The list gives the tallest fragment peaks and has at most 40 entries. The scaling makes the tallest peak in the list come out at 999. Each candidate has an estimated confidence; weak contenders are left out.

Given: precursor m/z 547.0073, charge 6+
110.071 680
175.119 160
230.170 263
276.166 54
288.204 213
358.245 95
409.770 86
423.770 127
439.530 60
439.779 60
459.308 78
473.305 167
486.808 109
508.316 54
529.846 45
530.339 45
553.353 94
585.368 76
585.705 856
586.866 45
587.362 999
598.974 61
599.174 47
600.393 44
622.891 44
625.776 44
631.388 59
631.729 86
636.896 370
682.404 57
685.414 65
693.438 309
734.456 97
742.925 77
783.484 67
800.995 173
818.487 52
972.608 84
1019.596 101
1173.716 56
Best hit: (+229.16)-K(+229.16)QMVIDVLHPGK(+229.16)ATVPK(+229.16)TEIR [confident, 99%]
Elemental formula: C137[13C]16H262N34[15N]4O37S | Error: +2.3 ppm | Share of listed intensity explained: 77% | Backbone bonds with an ion: 13 of 20 | Observed mass: 3276.000 Da
What each peak is:
175.119 y1
288.204 y2
972.608 y6
486.808 y6++
586.866 y8++
553.353 y11+++
585.705 y12+++
631.388 y13+++
358.245 b2++
423.770 b3++
473.305 b4++
529.846 b5++
1173.716 b6
587.362 b6++
636.896 b7++
693.438 b8++
508.316 b9+++
685.414 internal PK(+229.16)TE
110.071 Imm-H
230.170 cleaved tag

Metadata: The study's record names Homo sapiens and Rattus norvegicus. Peptides were produced with Arg-C as the protease. Spectra from Orbitrap Fusion Lumos, fragmentation method HCD.